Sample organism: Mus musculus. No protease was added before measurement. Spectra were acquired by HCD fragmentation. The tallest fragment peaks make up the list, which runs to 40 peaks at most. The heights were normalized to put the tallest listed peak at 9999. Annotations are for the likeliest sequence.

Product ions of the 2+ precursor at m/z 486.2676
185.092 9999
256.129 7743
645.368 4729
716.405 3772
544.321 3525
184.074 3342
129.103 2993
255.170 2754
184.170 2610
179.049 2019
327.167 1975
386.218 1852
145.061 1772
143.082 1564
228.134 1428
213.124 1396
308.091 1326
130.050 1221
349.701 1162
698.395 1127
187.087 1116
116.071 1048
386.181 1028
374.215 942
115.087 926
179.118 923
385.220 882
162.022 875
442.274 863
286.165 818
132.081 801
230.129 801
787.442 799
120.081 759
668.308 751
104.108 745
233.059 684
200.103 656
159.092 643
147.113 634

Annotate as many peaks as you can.
y3 = 374.215; y5 = 544.321; y6 = 645.368; y7 = 716.405; y8 = 787.442; b2 = 185.092; b3 = 256.129; b4 = 327.167; y2-18 = 200.103; y7-18 = 698.395; y7-18(2+) = 349.701; y8-18(2+) = 385.220; a3 = 228.134; internal AA-28 = 115.087; internal AA = 143.082

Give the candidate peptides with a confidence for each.
(ac)-AAAATGLRQA
Assignment confidence: 0.99